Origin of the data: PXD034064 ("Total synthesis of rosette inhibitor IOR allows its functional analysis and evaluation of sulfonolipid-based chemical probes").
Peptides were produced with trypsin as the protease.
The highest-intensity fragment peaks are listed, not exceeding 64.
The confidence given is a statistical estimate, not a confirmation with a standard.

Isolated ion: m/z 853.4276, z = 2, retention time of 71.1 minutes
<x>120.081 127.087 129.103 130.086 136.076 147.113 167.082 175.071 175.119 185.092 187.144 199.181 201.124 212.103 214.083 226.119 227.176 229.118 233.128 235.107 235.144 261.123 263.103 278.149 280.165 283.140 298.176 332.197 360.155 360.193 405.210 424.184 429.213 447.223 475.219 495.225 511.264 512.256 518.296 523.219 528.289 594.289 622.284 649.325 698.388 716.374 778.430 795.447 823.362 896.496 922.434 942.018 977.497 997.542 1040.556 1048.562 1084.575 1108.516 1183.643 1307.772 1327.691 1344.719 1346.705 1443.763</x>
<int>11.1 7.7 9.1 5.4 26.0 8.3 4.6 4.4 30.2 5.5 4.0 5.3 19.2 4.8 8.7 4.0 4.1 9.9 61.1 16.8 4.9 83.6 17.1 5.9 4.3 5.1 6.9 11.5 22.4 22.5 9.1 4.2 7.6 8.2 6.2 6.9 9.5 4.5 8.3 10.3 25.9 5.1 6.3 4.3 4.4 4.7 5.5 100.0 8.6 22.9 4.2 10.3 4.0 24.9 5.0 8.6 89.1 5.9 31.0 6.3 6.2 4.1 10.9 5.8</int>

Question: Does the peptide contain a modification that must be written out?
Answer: No modifications to list.

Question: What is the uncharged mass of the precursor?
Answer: From (m/z − 1.00728) × 2 we get 1704.841 Da.

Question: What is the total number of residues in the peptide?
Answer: 16 residues.

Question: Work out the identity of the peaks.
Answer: 175.119 -> y1 +R; 528.289 -> y5; 698.388 -> y7 +GL; 795.447 -> y8 +P; 896.496 -> y9 +T; 997.542 -> y10 +T; 1084.575 -> y11 +S; 1183.643 -> y12 +V; 1346.705 -> y13 +Y; 1443.763 -> y14 +P; 263.103 -> b2 +DF; 360.155 -> b3 +P; 523.219 -> b4 +Y; 622.284 -> b5 +V; 511.264 -> y5-NH3; 235.107 -> a2; 495.225 -> a4; 594.289 -> a5; 212.103 -> internal PN; 233.128 -> internal PY-CO; 261.123 -> internal PY; 283.140 -> internal PNA; 360.193 -> internal PYV; 447.223 -> internal PYVS; 120.081 -> F immonium; 136.076 -> Y immonium

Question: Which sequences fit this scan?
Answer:
  DFPYVSTTPGLPNAAR 99%

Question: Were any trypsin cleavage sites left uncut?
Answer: The peptide contains none.

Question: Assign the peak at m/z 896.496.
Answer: m/z 896.496 is identified as y9, representing the last 9 residues (TPGLPNAAR), charge 1+.

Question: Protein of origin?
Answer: Myosin (PTSG_03041, F2U432, Salpingoeca rosetta), residues 223 to 238.

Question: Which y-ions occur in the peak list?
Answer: y1, y5, y7, y8, y9, y10, y11, y12, y13 and y14.